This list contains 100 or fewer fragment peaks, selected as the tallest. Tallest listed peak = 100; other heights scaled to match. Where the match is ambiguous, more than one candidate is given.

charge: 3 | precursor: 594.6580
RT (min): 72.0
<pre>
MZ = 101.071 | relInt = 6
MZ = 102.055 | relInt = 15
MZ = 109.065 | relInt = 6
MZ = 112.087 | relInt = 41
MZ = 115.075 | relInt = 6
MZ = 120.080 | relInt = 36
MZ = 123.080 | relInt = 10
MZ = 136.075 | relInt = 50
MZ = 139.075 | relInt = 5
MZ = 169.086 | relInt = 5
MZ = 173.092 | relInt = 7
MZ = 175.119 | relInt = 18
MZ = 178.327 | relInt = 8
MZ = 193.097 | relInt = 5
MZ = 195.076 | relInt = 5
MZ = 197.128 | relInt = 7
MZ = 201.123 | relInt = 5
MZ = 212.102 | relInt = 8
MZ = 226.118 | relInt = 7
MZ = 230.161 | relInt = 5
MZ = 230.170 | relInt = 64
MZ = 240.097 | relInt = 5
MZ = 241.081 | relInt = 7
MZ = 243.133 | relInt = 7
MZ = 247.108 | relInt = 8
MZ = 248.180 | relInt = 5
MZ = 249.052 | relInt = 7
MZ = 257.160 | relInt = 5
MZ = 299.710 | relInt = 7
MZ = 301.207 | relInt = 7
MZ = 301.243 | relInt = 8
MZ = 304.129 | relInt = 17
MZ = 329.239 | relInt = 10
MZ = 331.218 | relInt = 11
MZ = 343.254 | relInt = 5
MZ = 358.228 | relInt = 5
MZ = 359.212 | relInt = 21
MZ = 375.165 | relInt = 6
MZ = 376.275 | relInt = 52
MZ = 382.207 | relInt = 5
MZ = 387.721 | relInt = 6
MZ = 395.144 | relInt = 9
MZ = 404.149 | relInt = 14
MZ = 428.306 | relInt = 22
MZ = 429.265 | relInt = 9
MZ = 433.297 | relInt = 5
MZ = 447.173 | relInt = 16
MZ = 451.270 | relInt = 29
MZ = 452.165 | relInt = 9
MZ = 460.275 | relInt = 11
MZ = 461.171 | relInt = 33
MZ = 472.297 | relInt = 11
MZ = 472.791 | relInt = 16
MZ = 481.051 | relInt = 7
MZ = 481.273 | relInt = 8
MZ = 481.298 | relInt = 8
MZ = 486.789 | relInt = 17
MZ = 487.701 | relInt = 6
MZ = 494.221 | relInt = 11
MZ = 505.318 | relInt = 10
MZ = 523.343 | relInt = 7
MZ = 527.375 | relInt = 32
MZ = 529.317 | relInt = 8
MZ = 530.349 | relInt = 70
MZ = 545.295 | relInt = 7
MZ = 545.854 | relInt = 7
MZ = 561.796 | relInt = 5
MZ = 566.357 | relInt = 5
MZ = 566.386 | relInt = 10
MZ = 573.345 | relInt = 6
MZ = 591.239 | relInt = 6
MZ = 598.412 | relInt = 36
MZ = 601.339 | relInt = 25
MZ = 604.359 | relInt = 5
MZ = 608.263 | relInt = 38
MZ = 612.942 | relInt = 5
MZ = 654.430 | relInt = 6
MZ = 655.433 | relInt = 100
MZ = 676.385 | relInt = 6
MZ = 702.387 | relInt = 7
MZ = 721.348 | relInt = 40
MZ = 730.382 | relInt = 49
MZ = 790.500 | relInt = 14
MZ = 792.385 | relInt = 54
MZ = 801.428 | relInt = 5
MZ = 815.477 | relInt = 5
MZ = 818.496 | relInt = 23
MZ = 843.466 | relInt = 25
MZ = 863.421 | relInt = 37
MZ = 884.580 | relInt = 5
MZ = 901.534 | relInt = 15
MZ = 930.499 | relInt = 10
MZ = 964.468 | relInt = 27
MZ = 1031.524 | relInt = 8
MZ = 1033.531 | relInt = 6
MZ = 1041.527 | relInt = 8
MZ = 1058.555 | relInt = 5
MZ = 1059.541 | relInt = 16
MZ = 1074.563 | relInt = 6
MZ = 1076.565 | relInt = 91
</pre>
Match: [+229.1629]-VVVAGYTAALNC[+45.9877]AVR
Reliability: confident, 99%
Runners-up: none in contention
Mods: a TMT 6/10/11-plex tag on the N-terminus and methylthio (MMTS) blocking on C12
Formula: C75[13C]4H133N20[15N]O21S2
Precursor error: -0.5 ppm
Cleavages seen: 12 of 14
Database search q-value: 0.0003
From protein: Myosin-binding protein C, fast-type (Mybpc2, Q5XKE0)
Protein's organism: Mus musculus
Order not fixed by the main ion series: C12-V14
Fragment matches:
mz,ion
112.09,immonium R-NH3
136.08,immonium Y
175.12,y1
230.17,cleaved tag
257.16,y2-NH3
301.24,a1
329.24,b1
428.31,b2
494.22,y4
527.38,b3
591.24,y5-NH3
598.41,b4
608.26,y5
655.43,b5
721.35,y6
790.50,a6
792.39,y7
818.50,b6
863.42,y8
901.53,b7-H2O
964.47,y9

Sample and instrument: Taxon: Mus musculus. Conditions of this sample: strain: C57BL/6J; material: quadriceps muscle; extract: TiO2 phosphopeptide enrichment (acetyl-lysine flow-through); sex: female; mixed groups: young, aged, aged + Corylin, pooled reference. Digestion enzyme: trypsin. Mass spectrometer: Orbitrap Fusion Lumos.